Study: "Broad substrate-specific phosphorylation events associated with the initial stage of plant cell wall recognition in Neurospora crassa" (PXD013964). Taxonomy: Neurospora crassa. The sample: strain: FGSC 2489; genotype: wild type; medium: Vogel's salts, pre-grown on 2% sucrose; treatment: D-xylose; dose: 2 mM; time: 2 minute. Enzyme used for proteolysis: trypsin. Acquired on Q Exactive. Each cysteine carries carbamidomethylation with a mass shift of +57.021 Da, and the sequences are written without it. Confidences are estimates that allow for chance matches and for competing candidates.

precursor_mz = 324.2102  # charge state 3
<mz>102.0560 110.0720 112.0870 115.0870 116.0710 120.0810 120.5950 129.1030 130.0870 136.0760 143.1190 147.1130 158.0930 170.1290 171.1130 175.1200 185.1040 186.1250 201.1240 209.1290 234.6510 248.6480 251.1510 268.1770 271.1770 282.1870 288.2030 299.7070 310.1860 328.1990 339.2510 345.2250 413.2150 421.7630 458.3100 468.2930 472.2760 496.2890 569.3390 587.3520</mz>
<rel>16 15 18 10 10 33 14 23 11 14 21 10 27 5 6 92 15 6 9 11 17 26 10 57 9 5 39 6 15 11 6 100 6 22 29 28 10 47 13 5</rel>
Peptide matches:
1. KRVELGLR - confident
Modified residues: none
Molecular formula: C42H79N15O11
Precursor mass error: +0.4 ppm
Explained intensity: 65%
Backbone bonds with an ion: 6 of 7
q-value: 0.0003
Source protein: Large ribosomal subunit protein mL59 (mrpl25, Q7SEK9)
Residues: 103-110
Measured neutral mass: 969.609 Da
Residues the ladder does not order: R2-V3
Assigned peaks: 102.0560 is imm(E); 112.0870 is imm(R-NH3); 143.1190 is int. LG-CO; 158.0930 is y1-NH3; 171.1130 is int. LG; 175.1200 is y1; 248.6480 is b4-NH3(2+); 268.1770 is b2-NH3; 271.1770 is y2-NH3; 288.2030 is y2; 328.1990 is y3-NH3; 345.2250 is y3; 421.7630 is y7(2+); 458.3100 is y4; 496.2890 is b4-NH3; 569.3390 is y5-H2O; 587.3520 is y5